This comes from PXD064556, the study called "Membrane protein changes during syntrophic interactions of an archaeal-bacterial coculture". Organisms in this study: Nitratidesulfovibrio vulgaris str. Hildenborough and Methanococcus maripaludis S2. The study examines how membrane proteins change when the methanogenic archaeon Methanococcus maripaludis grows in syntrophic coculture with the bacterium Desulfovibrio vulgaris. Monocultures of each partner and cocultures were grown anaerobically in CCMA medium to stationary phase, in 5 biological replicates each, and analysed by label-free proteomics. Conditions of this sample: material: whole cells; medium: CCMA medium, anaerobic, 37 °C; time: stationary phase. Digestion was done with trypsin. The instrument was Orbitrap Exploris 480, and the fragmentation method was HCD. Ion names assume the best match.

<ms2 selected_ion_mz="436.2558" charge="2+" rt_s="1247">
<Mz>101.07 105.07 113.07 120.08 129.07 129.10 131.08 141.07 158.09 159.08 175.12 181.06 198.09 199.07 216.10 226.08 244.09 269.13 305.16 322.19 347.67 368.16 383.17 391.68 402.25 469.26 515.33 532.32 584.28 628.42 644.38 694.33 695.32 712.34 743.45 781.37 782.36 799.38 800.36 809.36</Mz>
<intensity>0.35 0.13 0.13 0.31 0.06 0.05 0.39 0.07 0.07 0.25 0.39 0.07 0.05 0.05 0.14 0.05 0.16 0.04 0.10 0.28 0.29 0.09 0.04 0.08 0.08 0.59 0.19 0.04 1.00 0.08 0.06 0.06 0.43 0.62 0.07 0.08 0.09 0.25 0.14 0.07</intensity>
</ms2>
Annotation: a2 101.07 | b2 129.07 | y1-NH3 158.09 | y1 175.12 | a3 216.10 | b3-H2O 226.08 | b3 244.09 | y3 402.25 | y4 515.33 | y5 628.42 | y6 743.45
Top hit: AGDLLQVR 85%; other 15%
Modified residues: none | Molecular formula: C37H66N12O12 | Monoisotopic mass: 870.4923 Da | Intensity explained: 22% | Order taken from the database: A1-G2, Q6-V7
Probable second peptide in the scan: ASQDFFR, charge 2, m/z 435.71; its peaks: b2 159.08 | y2 322.19 | y3 469.26 | y4 584.28 | y5 712.34 | y6 799.38